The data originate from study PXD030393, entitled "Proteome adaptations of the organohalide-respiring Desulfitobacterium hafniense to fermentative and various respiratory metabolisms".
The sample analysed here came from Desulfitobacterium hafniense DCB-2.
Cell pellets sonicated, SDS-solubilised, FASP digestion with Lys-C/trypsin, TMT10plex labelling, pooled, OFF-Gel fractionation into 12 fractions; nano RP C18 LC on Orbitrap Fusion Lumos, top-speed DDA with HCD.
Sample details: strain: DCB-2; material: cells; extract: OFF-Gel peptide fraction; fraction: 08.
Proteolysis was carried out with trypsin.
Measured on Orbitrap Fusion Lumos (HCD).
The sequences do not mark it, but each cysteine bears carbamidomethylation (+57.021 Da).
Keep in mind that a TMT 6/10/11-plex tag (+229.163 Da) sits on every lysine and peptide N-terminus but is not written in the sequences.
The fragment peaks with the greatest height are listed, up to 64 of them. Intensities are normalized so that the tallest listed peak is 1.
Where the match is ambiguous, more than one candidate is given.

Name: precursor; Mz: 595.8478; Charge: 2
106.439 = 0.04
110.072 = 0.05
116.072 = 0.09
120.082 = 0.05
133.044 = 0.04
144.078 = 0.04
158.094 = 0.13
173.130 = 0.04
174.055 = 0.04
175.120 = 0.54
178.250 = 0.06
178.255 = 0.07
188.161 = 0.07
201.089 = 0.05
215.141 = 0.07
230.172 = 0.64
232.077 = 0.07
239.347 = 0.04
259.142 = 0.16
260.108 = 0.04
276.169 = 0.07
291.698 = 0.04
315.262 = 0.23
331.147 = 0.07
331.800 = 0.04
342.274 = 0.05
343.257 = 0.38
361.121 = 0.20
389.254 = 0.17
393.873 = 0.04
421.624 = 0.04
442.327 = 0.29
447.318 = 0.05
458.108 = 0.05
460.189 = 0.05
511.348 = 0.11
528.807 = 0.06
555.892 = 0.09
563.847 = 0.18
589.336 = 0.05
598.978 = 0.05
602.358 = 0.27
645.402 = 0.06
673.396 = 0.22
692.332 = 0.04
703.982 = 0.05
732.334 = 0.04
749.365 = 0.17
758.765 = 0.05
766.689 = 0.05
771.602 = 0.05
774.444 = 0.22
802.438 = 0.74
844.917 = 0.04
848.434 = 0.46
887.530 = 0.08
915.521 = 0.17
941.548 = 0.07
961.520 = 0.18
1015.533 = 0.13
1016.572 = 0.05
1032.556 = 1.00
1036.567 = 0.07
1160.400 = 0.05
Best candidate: LVCAEITR
Confidence: 99%
Formula: C48[13C]4H92N13[15N]O15S; Error: +10.0 ppm; Matched intensity: 64%; Bonds covered: 7 of 7; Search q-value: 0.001; Source protein: 60 kDa chaperonin (Dhaf_0716, B8FVZ4); Organism: Desulfitobacterium hafniense; Neutral mass: 1189.681 Da; Residues whose order the peaks leave open: none
Peaks accounted for: 802.438 (b5), 230.172 (tag ion), 175.120 (y1), 848.434 (y7), 343.257 (b1), 442.327 (b2), 602.358 (b3), 315.262 (a1), 673.396 (b4), 774.444 (a5), 361.121 (int. CAE), 749.365 (y6), 915.521 (b6), 389.254 (y3), 259.142 (y2-17), 158.094 (y1-17), 887.530 (a6), 215.141 (int. IT), 331.147 (int. VCA), 232.077 (int. CA), 276.169 (y2), 645.402 (a4), 460.189 (int. VCAE), 201.089 (int. AE), 1016.572 (b7), 589.336 (y5), 732.334 (y6-17), 260.108 (int. VC), 133.044 (Imm-C(cam))